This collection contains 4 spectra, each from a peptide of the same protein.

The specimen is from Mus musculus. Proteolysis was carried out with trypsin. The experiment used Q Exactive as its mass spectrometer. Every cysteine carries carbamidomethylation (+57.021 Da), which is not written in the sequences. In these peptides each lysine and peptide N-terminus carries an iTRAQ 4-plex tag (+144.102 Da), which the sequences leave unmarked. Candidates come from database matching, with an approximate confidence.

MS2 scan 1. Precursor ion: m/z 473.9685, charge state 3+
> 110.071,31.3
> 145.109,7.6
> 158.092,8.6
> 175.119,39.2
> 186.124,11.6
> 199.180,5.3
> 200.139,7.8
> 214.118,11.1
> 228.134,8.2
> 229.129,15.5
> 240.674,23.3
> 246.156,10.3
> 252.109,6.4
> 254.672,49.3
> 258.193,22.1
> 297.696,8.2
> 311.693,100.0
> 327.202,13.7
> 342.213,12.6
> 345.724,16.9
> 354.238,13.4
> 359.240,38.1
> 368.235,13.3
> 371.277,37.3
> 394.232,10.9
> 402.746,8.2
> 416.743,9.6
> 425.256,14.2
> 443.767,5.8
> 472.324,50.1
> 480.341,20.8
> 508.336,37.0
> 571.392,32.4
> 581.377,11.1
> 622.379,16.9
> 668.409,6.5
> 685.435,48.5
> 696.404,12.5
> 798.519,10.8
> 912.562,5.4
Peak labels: [(110.071, "H immonium"), (145.109, "tag ion"), (158.092, "y1-NH3"), (175.119, "y1"), (186.124, "int(NV-CO)"), (200.139, "int(NL-CO)"), (214.118, "int(NV)"), (228.134, "int(NL)"), (229.129, "y2-NH3"), (246.156, "y2"), (252.109, "int(HN)"), (254.672, "b3++"), (258.193, "b1"), (311.693, "b4++"), (327.202, "int(LNV)"), (342.213, "y3-NH3"), (359.240, "y3"), (368.235, "b5++"), (371.277, "b2"), (416.743, "b6-NH3++"), (425.256, "b6++"), (472.324, "y4"), (480.341, "a3"), (508.336, "b3"), (571.392, "y5"), (622.379, "b4"), (668.409, "y6-NH3"), (685.435, "y6"), (798.519, "y7"), (912.562, "y8")]
Candidates:
- LIHNLNVILAR	99%

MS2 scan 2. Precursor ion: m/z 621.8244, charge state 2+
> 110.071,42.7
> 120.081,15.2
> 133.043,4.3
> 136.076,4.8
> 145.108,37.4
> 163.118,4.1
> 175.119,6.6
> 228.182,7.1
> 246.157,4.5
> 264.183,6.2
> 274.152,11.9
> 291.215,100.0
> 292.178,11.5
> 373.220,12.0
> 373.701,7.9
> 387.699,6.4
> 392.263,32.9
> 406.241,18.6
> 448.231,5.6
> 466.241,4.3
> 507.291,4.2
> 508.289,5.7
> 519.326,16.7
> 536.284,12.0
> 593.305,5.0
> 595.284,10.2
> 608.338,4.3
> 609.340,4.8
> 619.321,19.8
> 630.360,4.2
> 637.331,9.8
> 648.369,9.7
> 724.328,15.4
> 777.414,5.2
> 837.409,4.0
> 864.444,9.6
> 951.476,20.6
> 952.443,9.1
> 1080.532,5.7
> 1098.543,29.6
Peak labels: [(120.081, "F immonium"), (145.108, "tag ion"), (264.183, "a1"), (291.215, "y1"), (292.178, "b1"), (406.241, "y2"), (448.231, "b3-H2O"), (466.241, "b3"), (519.326, "y3"), (595.284, "b4"), (630.360, "y4-H2O"), (648.369, "y4"), (724.328, "b5"), (777.414, "y5"), (837.409, "b6"), (864.444, "y6"), (951.476, "y7"), (952.443, "b7")]
Candidates:
- FSSEELDK	99%

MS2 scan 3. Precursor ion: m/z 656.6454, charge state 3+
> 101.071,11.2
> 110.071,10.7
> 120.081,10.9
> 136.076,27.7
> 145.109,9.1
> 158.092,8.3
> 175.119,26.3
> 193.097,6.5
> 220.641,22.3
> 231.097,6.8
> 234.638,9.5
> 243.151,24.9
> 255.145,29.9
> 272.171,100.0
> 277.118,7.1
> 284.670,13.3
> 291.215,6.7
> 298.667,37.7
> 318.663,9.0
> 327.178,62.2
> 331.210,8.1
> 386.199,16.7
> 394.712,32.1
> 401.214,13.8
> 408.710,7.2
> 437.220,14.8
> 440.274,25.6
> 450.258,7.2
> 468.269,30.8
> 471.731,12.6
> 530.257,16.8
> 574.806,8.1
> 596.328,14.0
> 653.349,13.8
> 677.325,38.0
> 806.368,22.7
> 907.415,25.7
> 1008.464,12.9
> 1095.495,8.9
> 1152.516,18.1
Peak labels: [(101.071, "Q immonium"), (110.071, "H immonium"), (120.081, "F immonium"), (136.076, "Y immonium"), (145.109, "tag ion"), (158.092, "y1-NH3"), (175.119, "y1"), (231.097, "int(TE)"), (234.638, "b3++"), (255.145, "y2-NH3"), (272.171, "y2"), (277.118, "int(EF)"), (298.667, "b4++"), (318.663, "b5-NH3++"), (327.178, "b5++"), (331.210, "b2"), (401.214, "y3"), (408.710, "b6++"), (437.220, "b7++"), (440.274, "a3"), (450.258, "b3-H2O"), (468.269, "b3"), (471.731, "b8-H2O++"), (530.257, "y4"), (596.328, "b4"), (653.349, "b5"), (677.325, "y5"), (806.368, "y6"), (907.415, "y7"), (1008.464, "y8"), (1095.495, "y9"), (1152.516, "y10")]
Candidates:
- VSHQGYGSTTEFEEPR	99%

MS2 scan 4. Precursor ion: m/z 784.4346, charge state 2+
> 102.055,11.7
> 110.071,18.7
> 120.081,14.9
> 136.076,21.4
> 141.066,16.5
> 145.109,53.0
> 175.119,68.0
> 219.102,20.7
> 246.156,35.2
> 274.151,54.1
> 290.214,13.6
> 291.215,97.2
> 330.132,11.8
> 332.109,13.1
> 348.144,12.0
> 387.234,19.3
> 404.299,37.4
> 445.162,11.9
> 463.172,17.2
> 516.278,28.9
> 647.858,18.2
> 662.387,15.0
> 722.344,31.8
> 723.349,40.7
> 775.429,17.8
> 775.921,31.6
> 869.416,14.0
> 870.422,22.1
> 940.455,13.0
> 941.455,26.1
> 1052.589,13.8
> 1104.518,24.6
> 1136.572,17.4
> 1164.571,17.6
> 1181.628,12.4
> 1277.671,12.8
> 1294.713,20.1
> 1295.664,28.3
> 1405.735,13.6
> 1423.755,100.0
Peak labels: [(102.055, "E immonium"), (120.081, "F immonium"), (145.109, "tag ion"), (246.156, "a1"), (274.151, "b1"), (291.215, "y1"), (387.234, "b2"), (404.299, "y2"), (516.278, "b3"), (647.858, "y9++"), (662.387, "y4"), (775.429, "p-H2O++"), (775.921, "p-NH3++"), (1052.589, "y7"), (1136.572, "a8"), (1164.571, "b8"), (1181.628, "y8"), (1277.671, "b9"), (1294.713, "y9")]
Candidates:
- ELESFREELK	99%

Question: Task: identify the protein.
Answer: Alpha-2-macroglobulin receptor-associated protein (Lrpap1, P55302).

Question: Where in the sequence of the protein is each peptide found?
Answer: LIHNLNVILAR (114-124), FSSEELDK (167-174), VSHQGYGSTTEFEEPR (244-259), ELESFREELK (276-285).

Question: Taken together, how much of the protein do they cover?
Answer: Coverage 12% (45/360 residues).